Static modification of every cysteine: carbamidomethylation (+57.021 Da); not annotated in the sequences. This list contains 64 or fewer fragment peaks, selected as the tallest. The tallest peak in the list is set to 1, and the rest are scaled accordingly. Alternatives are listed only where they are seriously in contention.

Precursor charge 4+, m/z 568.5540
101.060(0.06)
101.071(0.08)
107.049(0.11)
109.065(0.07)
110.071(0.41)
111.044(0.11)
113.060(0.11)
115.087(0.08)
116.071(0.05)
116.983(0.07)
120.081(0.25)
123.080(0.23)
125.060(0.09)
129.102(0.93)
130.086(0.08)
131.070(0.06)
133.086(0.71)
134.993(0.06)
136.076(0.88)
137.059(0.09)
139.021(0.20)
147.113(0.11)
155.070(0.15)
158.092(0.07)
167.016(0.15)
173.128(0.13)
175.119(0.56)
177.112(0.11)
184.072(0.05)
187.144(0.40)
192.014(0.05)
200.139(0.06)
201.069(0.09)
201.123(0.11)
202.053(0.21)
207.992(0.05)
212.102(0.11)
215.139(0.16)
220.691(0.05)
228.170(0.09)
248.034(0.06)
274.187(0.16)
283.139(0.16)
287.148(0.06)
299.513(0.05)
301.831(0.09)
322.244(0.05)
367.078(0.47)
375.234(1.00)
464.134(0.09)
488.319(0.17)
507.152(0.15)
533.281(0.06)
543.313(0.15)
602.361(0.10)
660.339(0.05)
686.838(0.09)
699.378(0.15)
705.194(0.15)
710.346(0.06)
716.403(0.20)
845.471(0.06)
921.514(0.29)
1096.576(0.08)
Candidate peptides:
1. KVSDLYGM(+15.99)IHPNALNNLTVR [fairly confident]
Formula: C99H163N29O30S
Calculated monoisotopic mass: 2270.1841 Da
Precursor mass error: +1.2 ppm
Bond coverage: 8 of 19
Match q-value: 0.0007
Protein: Rehydrin (slr1198, P73348)
Protein positions: 103-122
Organism: Synechocystis sp.
Precursor neutral mass: 2270.187 Da
Residues whose order the peaks leave open: K1-V2, S3-L5, Y6-L14
What each peak is:
101.060(0.06) <n/a>
101.071(0.08) <n/a>
107.049(0.11) <n/a>
109.065(0.07) <n/a>
110.071(0.41) <imm H>
111.044(0.11) <n/a>
113.060(0.11) <n/a>
115.087(0.08) <n/a>
116.071(0.05) <n/a>
116.983(0.07) <n/a>
120.081(0.25) <n/a>
123.080(0.23) <n/a>
125.060(0.09) <n/a>
129.102(0.93) <n/a>
130.086(0.08) <n/a>
131.070(0.06) <n/a>
133.086(0.71) <n/a>
134.993(0.06) <n/a>
136.076(0.88) <imm Y>
137.059(0.09) <n/a>
139.021(0.20) <n/a>
147.113(0.11) <n/a>
155.070(0.15) <n/a>
158.092(0.07) <y1-17>
167.016(0.15) <n/a>
173.128(0.13) <n/a>
175.119(0.56) <y1>
177.112(0.11) <n/a>
184.072(0.05) <n/a>
187.144(0.40) <n/a>
192.014(0.05) <n/a>
200.139(0.06) <n/a>
201.069(0.09) <n/a>
201.123(0.11) <n/a>
202.053(0.21) <n/a>
207.992(0.05) <n/a>
212.102(0.11) <n/a>
215.139(0.16) <n/a>
220.691(0.05) <n/a>
228.170(0.09) <b2>
248.034(0.06) <n/a>
274.187(0.16) <y2>
283.139(0.16) <int. PNA>
287.148(0.06) <n/a>
299.513(0.05) <n/a>
301.831(0.09) <n/a>
322.244(0.05) <n/a>
367.078(0.47) <n/a>
375.234(1.00) <y3>
464.134(0.09) <n/a>
488.319(0.17) <y4>
507.152(0.15) <n/a>
533.281(0.06) <n/a>
543.313(0.15) <b5>
602.361(0.10) <y5>
660.339(0.05) <n/a>
686.838(0.09) <n/a>
699.378(0.15) <y6-17>
705.194(0.15) <n/a>
710.346(0.06) <n/a>
716.403(0.20) <y6>
845.471(0.06) <n/a>
921.514(0.29) <n/a>
1096.576(0.08) <b10-64>

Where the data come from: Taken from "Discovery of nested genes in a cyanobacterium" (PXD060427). The sample comes from Synechocystis sp. PCC 6803. Sample conditions: strain: PCC 6803 wild type; material: cells; genotype: wild type carrying rhamnose-inducible FLAG-tagged protein plasmid; medium: CD medium, high-density cultivation; time: 24 h after rhamnose induction; extract: anti-FLAG co-immunoprecipitation eluate. The proteins underwent trypsin digestion. Measurements were performed with Q Exactive HF as the instrument. The peak lists were processed by MaxQuant, which moves fragments of known charge to their 1+ m/z.